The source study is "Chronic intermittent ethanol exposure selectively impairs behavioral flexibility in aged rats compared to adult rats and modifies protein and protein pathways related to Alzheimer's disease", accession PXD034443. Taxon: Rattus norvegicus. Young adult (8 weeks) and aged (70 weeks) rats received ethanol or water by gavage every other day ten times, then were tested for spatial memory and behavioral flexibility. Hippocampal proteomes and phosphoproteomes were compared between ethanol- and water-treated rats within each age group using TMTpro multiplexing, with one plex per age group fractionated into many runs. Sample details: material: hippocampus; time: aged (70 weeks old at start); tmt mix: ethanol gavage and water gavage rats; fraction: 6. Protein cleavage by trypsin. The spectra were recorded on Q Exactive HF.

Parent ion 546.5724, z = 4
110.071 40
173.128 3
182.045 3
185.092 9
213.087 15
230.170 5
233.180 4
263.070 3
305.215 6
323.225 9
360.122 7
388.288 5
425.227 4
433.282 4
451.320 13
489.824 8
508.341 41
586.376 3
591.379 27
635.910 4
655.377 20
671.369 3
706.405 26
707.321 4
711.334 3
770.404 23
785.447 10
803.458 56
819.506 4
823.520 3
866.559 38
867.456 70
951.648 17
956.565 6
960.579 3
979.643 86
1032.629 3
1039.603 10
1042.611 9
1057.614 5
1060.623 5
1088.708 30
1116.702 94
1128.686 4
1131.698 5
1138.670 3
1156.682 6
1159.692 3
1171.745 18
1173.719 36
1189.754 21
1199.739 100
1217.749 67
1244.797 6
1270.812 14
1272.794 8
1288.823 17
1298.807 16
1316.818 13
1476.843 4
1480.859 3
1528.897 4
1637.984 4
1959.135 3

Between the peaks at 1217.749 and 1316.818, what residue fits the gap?
It works out to 99.069, which fits valine (V) (residue mass 99.068).

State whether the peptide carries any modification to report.
Yes, specifically a TMTpro tag on the N-terminus, a TMTpro tag on K1, oxidation on M9 and a TMTpro tag on K11.

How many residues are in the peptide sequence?
Residue count: 11.

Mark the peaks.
{"1199.739": "b5-H2O", "1116.702": "b4", "979.643": "b3", "867.456": "y5", "1217.749": "b5", "803.458": "y5-CH4SO", "508.341": "y2", "110.071": "H immonium", "866.559": "b2", "1088.708": "a4", "591.379": "y3-CH4SO", "706.405": "y4-CH4SO", "770.404": "y4", "1189.754": "a5", "655.377": "y3", "1288.823": "a6", "951.648": "a3", "1298.807": "b6-H2O", "213.087": "PD internal", "1316.818": "b6", "451.320": "y1", "185.092": "PD-CO internal", "360.122": "PDM(ox) internal", "305.215": "intact tag", "1528.897": "b8", "425.227": "y5-H2O 2+", "263.070": "DM(ox) internal"}

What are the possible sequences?
(tmtpro)-K(tmtpro)EIHTVPDM(ox)GK(tmtpro)
Assignment confidence: near certain, 99%

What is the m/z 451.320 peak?
m/z 451.320 corresponds to y1, i.e. the last residue (K), charge 1+.

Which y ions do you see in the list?
y1, y2, y3, y4 and y5.

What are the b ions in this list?
b2, b3, b4, b5, b6 and b8.

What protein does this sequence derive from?
Serine/threonine-protein phosphatase 2A activator (Ptpa, A0ABK0L0P6), residues 28 to 38.